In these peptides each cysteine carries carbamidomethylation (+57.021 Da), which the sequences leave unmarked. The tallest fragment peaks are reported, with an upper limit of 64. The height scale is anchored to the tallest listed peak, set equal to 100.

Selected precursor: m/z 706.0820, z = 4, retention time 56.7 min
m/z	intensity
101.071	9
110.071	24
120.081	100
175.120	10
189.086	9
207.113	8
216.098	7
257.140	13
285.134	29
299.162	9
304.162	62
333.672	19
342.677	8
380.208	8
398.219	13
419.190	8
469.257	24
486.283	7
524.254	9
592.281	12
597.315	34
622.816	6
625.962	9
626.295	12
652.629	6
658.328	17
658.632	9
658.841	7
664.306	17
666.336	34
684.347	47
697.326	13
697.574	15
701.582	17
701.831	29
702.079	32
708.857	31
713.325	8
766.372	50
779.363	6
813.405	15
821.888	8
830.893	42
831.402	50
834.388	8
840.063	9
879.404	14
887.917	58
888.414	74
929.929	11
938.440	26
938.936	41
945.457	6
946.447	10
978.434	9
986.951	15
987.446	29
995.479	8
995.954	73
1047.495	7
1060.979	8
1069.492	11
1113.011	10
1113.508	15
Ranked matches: {"HFLAQSFN[+0.9840]TNEDTAEKLRSPDDER": "favoured", "HFLAQSFNTN[+0.9840]EDTAEKLRSPDDER": "outside chance"}
The fragments leave the site open.
Identified fragments (first sequence): imm(Q) at 101.07, imm(H) at 110.07, imm(F) at 120.08, y1 at 175.12, internal QS at 216.10, a2 at 257.14, b2 at 285.13, b5++ at 299.16, y2 at 304.16, b6-H2O++ at 333.67, b6++ at 342.68, b3-H2O at 380.21, b3 at 398.22, y3 at 419.19, b4 at 469.26, b9++ at 524.25, y15+++ at 592.28, b5 at 597.32, y10++ at 622.82, y16+++ at 625.96, y16+++ 13C at 626.30, y11++ at 658.33, y17+++ at 664.31, b6-H2O at 666.34, b6 at 684.35, prec-H2O++++ at 701.58, prec-NH3++++ at 701.83, prec-NH3++++ 13C at 702.08, y12++ at 708.86, y18+++ at 713.33, y13++ at 766.37, b7-H2O at 813.41, y14-H2O++ at 821.89, y14++ at 830.89, y14++ 13C at 831.40, b22+++ at 840.06, y15-NH3++ at 879.40, y15++ at 887.92, y15++ 13C at 888.41, y16-NH3++ at 929.93, y16++ at 938.44, y16++ 13C at 938.94, b8 at 946.45, y17-H2O++ at 986.95, y17-NH3++ at 987.45, y17++ at 995.95, b9 at 1047.50, y18-NH3++ at 1060.98, y18++ at 1069.49, y19++ at 1113.01, y19++ 13C at 1113.51

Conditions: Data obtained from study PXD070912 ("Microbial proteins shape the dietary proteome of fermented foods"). Metaproteomic survey of 17 fermented foods, each analysed in triplicate, to measure how much microbial protein contributes to the food proteome. This subset holds three tempeh runs. Experimental condition: material: tempeh; extract: SDS lysate, S-Trap tryptic peptides. The digest was prepared with trypsin. Instrument: Orbitrap Exploris 480 (fragmentation by HCD).